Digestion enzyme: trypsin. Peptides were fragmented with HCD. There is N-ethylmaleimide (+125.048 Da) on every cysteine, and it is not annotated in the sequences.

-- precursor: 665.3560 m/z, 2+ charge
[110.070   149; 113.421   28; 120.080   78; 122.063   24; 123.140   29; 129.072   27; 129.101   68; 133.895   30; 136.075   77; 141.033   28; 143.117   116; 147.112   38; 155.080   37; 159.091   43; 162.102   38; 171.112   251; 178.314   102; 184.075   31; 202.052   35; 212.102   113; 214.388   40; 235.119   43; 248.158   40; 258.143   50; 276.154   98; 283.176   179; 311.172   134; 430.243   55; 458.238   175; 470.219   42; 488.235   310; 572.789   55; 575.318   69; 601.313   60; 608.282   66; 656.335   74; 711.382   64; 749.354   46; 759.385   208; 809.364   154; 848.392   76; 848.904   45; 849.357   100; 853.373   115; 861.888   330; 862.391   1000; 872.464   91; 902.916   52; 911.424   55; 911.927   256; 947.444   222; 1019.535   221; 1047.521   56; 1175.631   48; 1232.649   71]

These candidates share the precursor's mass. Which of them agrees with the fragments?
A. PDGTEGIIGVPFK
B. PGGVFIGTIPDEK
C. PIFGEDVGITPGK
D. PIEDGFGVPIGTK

B, which is PGGVFIGTIPDEK. A count of matched b and y ions gives 2 for A, 13 for B, 3 for C and 3 for D.

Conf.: near certain, 99%
Labelled peaks: Imm-F 120.080, y1-H2O 129.101, y1 147.112, b2 155.080, b3 212.102, y2-H2O 258.143, y2 276.154, a4 283.176, b4 311.172, a5 430.243, b5 458.238, y4-H2O 470.219, y4 488.235, y5 601.313, b8-H2O 711.382, y7 759.385, y8 872.464, y9 1019.535, y11 1175.631, y12 1232.649